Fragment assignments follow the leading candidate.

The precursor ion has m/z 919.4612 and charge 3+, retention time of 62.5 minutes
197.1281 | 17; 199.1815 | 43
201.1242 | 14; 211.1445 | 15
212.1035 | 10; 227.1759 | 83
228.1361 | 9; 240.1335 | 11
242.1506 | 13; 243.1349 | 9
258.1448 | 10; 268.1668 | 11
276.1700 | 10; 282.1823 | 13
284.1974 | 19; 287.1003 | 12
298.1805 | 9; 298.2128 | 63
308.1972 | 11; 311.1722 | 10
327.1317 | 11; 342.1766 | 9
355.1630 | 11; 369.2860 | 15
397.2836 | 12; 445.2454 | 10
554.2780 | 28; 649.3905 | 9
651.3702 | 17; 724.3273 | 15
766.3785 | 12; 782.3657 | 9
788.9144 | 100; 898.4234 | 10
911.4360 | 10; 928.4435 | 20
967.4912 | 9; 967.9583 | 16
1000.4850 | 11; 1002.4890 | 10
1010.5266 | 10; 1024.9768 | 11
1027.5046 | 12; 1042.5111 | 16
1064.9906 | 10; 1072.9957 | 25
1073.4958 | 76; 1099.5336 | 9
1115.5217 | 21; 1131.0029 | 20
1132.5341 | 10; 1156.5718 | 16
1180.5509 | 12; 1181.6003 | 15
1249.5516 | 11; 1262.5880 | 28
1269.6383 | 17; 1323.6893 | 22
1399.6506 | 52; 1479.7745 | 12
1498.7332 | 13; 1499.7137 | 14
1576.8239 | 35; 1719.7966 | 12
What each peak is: 199.1815 [a2] | 212.1035 [internal-PN] | 227.1759 [b2] | 276.1700 [y2] | 284.1974 [internal-LAV] | 298.2128 [b3] | 327.1317 [internal-DPN] | 369.2860 [a4] | 397.2836 [b4] | 554.2780 [y4] | 911.4360 [y7-18] | 967.9583 [y16(2+)] | 1000.4850 [y8] | 1024.9768 [y17(2+)] | 1064.9906 [y18-17(2+)] | 1073.4958 [y18(2+)] | 1115.5217 [y9] | 1131.0029 [y19(2+)] | 1180.5509 [y20(2+)] | 1262.5880 [y10] | 1399.6506 [y11] | 1498.7332 [y12]
Rank 1: ILAVVDPNN[+0.9840]TGYVHFDAFLDFMTR
How sure: toss-up
Also possible: ILAVVDPN[+0.9840]NTGYVHFDAFLDFMTR, long shot

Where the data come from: The proteins underwent trypsin digestion. Analysis was carried out on Q Exactive HF.